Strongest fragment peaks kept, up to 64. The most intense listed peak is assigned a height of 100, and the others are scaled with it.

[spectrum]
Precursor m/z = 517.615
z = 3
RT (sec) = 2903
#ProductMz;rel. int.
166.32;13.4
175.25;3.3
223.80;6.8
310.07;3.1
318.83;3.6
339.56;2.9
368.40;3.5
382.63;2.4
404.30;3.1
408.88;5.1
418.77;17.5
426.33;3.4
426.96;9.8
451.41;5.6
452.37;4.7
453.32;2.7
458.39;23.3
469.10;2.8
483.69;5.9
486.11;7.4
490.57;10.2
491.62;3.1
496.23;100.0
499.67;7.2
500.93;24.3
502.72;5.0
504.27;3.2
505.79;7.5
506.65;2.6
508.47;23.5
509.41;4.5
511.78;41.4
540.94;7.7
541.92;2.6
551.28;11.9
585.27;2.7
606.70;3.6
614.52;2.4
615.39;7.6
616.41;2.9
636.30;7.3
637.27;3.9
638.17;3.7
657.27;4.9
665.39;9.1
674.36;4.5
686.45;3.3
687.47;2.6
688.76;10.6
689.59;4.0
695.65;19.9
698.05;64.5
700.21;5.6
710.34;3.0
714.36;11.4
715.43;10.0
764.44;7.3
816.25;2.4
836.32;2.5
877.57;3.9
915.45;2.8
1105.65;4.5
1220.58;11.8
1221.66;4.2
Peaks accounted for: 175.25 (y1), 166.32 (y2²⁺), 674.36 (y5), 500.93 (y8²⁺), 551.28 (b2), 665.39 (b3), 764.44 (b4), 877.57 (b5), 496.23 (b6²⁺), 1105.65 (b7), 1220.58 (b8), 688.76 (b9²⁺), 511.78 (precursor-H2O³⁺), 1221.66 (b8 isotope)
Match: [TMTpro]-MDNVLIDDRR
Confidence: 0.99
Modified residues: a TMTpro tag on the N-terminus
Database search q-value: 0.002
Species: Homo sapiens
Neutral mass: 1549.823 Da

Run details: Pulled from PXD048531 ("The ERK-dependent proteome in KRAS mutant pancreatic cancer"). The analysed material came from Homo sapiens. Experimental condition: material: cultured cells; health: pancreatic ductal adenocarcinoma (KRAS mutant); extract: total peptides (global proteome); multiplexed conditions: SCH772984 1 uM vs vehicle (DMSO), 1 h and 24 h; fraction: 15. enzyme=trypsin. Spectra were acquired by CID fragmentation; the instrument was Orbitrap Fusion Lumos. The fragment scans are low resolution (about ±0.5 m/z).